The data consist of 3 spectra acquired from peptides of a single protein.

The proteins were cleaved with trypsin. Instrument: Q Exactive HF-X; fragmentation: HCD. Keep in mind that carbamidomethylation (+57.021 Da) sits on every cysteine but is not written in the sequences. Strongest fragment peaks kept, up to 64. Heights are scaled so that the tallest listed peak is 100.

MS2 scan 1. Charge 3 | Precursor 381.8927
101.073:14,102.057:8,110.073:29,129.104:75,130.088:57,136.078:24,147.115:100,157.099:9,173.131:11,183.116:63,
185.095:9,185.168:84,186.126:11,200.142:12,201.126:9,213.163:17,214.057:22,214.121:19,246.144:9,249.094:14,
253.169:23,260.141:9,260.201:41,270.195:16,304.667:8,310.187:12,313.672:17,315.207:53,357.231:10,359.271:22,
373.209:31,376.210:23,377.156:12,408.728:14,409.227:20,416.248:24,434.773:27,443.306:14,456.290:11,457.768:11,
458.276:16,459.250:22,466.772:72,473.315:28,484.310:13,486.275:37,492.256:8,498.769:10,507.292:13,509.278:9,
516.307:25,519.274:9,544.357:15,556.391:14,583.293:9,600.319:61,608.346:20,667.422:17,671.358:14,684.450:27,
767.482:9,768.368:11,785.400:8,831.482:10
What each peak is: 147.115 -> y1 +K, 260.201 -> y2 +I, 359.271 -> y3 +V, 473.315 -> y4 +N, 544.357 -> y5 +A, 270.195 -> b2 +LR, 357.231 -> b3 +S, 486.275 -> b4 +E, 600.319 -> b5 +N, 671.358 -> b6 +A, 785.400 -> b7 +N, 129.104 -> y1-H2O, 130.088 -> y1-NH3, 456.290 -> y4-NH3, 253.169 -> b2-NH3, 583.293 -> b5-NH3, 768.368 -> b7-NH3, 458.276 -> a4, 102.057 -> Imm-E
Proposed peptide: LRSENANVIK, probability 99%

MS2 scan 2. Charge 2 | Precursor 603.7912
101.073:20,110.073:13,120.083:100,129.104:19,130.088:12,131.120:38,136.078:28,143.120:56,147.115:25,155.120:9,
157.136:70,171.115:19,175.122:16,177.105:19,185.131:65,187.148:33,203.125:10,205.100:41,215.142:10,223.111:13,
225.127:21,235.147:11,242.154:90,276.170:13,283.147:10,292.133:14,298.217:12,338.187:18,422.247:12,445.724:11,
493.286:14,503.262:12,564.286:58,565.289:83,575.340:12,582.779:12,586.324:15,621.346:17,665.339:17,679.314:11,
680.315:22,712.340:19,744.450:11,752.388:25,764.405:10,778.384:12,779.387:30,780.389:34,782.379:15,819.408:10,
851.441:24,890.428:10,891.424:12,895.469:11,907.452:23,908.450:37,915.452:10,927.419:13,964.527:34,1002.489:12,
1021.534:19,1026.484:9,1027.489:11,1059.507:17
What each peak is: 147.115 -> y1 +K, 422.247 -> y3 +FQ, 493.286 -> y4 +A, 621.346 -> y5 +Q, 752.388 -> y6 +M, 915.452 -> y7 +Y, 1002.489 -> y8 +S, 1059.507 -> y9 +G, 205.100 -> b2 +FG, 292.133 -> b3 +S, 129.104 -> y1-H2O, 130.088 -> y1-NH3, 177.105 -> a2, 101.073 -> Imm-Q, 120.083 -> Imm-F, 136.078 -> Imm-Y
Proposed peptide: FGSYMQAFQK, probability 99%
Probable second peptide in the scan: LQLSVSGCLTK, 2+, precursor 603.34. Ions: 242.154 -> b2, 665.339 -> y6, 764.405 -> y7, 851.441 -> y8, 964.527 -> y9

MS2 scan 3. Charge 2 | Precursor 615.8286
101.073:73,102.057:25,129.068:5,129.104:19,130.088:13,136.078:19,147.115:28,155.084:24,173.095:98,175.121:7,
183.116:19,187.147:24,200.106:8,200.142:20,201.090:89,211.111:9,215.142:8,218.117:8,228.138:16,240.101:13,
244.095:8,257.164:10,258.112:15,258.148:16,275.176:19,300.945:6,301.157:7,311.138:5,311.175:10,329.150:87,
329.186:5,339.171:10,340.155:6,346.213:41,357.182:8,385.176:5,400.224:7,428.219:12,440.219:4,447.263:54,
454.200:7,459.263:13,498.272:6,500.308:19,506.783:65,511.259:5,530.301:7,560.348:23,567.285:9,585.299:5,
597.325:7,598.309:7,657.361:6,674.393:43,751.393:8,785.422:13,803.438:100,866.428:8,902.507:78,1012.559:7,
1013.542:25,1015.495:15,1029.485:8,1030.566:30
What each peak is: 147.115 -> y1 +K, 275.176 -> y2 +Q, 346.213 -> y3 +A, 447.263 -> y4 +T, 560.348 -> y5 +L, 674.393 -> y6 +N, 803.438 -> y7 +E, 902.507 -> y8 +V, 1030.566 -> y9 +Q, 201.090 -> b2 +AE, 329.150 -> b3 +Q, 428.219 -> b4 +V, 129.104 -> y1-H2O, 130.088 -> y1-NH3, 257.164 -> y2-H2O, 258.148 -> y2-NH3, 329.186 -> y3-NH3, 657.361 -> y6-NH3, 785.422 -> y7-H2O, 1012.559 -> y9-H2O, 1013.542 -> y9-NH3, 506.783 -> y9-H2O^2+, 311.138 -> b3-H2O, 173.095 -> a2, 301.157 -> a3, 400.224 -> a4, 187.147 -> int LT-CO, 200.106 -> int AQ, 200.142 -> int QV-CO, 215.142 -> int LT, 228.138 -> int QV, 240.101 -> int EQ-H2O, 244.095 -> int EN, 258.112 -> int EQ, 339.171 -> int EQV-H2O, 357.182 -> int EQV, 101.073 -> Imm-Q, 102.057 -> Imm-E
Proposed peptide: AEQVENLTAQK, probability 99%

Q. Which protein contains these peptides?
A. Chromosome partition protein Smc (smc, A0A2X0QQ28, Brochothrix thermosphacta).

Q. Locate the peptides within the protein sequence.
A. LRSENANVIK (416-425), AEQVENLTAQK (806-816), FGSYMQAFQK (1131-1140).

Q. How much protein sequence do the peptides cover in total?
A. Coverage: 31 of 1187 residues, 3%.